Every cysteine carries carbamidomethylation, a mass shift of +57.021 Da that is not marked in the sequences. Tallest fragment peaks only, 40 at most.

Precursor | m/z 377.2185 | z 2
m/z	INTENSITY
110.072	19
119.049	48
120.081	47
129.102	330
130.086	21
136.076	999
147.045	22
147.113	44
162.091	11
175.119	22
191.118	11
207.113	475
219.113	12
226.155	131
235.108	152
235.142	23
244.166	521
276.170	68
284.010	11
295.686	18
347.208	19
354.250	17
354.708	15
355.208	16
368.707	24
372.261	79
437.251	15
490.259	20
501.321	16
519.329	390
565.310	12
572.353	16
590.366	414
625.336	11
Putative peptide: YAFKPK, 0.99
Calculated mass: 752.4221 Da; Precursor error: +0.4 ppm; Matched intensity: 94%; Bond coverage: 5 of 5; Measured neutral mass: 752.422 Da; Order not fixed by the main ion series: none
Peak assignments: 120.081 -> imm. F, 129.102 -> y1-18, 130.086 -> y1-17, 136.076 -> imm. Y, 147.113 -> y1, 191.118 -> int(AF-28), 207.113 -> a2, 219.113 -> int(AF), 226.155 -> y2-18, 235.108 -> b2, 244.166 -> y2, 276.170 -> int(FK), 295.686 -> y5^2, 347.208 -> int(AFK), 354.250 -> y3-18, 368.707 -> prec-17^2, 372.261 -> y3, 501.321 -> y4-18, 519.329 -> y4, 590.366 -> y5

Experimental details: Origin (species): Homo sapiens. Digested with trypsin. Spectra were acquired by HCD fragmentation.